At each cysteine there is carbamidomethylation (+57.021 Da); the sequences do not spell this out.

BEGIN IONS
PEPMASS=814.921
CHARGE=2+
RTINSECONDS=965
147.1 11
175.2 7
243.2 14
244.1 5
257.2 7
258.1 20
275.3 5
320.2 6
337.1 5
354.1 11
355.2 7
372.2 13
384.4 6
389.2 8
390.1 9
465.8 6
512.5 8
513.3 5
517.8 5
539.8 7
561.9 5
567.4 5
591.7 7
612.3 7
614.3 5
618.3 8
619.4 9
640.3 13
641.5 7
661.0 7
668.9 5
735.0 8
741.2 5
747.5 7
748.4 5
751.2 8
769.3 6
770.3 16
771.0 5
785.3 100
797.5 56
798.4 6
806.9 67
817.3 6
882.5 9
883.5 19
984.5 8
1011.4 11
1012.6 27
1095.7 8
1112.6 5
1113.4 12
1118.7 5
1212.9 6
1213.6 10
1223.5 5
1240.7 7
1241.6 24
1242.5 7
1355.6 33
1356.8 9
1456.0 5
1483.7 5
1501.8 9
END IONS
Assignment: RNLQQELETQNQK
Chance of being right: 99%
Modifications: none
Matched intensity: 22%
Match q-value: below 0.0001
From protein: Kinesin-like protein KIF23 (KIF23, Q02241)
Location: 587-599
Species: Homo sapiens
Order not shown by the fragments: R1-Q5
Fragment annotation:
m/z 258.1: y2-NH3
m/z 243.2: a2
m/z 640.3: b5
m/z 372.2: y3-NH3
m/z 147.1: y1
m/z 1011.4: b8
m/z 882.5: b7
m/z 389.2: y3
m/z 618.3: y5
m/z 641.5: b5 M+1
m/z 612.3: a5
m/z 257.2: y2-H2O
m/z 1240.7: b10
m/z 747.5: y6
m/z 769.3: b6
m/z 1112.6: b9
m/z 1223.5: b10-NH3
m/z 275.3: y2
m/z 614.3: y10-H2O++

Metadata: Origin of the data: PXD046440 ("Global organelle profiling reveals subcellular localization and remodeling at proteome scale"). The study covers Homo sapiens and Human coronavirus OC43. The sample: strain: HEK293; material: cells. Enzyme: trypsin. Precursors were fragmented using HCD; instrument: Orbitrap Fusion Lumos. The fragment scans are low resolution (about ±0.5 m/z).